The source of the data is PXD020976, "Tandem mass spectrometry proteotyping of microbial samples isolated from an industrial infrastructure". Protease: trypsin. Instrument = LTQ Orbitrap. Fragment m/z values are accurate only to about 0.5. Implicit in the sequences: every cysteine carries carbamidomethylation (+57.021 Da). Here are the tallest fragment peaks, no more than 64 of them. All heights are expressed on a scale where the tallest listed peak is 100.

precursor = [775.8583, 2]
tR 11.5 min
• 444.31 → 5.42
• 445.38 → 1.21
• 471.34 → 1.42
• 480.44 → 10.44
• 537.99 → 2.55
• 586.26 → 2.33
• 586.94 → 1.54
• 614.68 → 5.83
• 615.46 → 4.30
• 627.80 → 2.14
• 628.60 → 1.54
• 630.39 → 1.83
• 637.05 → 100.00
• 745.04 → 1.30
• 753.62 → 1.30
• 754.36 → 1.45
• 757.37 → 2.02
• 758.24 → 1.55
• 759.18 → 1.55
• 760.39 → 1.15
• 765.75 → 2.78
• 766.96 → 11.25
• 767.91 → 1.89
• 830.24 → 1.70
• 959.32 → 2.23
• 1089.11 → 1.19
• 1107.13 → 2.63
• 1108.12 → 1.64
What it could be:
#1 YDTPDEAEADIRR	99%
Molecular formula: C64H99N19O26 | Share of listed intensity explained: 81% | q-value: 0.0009 | Protein match: Citrate synthase (prpC, A0A2P4RE38) | Protein positions: 249-261 | Neutral mass: 1549.702 Da | Order taken from the database: Y1-D2, E6-D10, I11-R13
Annotated peaks: 637.05: y(11) 2+, 766.96: p-H2O 2+, 480.44: y(8) 2+, 444.31: y(3), 1107.13: b(10), 537.99: y(9) 2+, 586.26: y(10) 2+, 959.32: y(8), 627.80: y(11)-H2O 2+, 1108.12: b(10) iso1, 445.38: y(3) iso1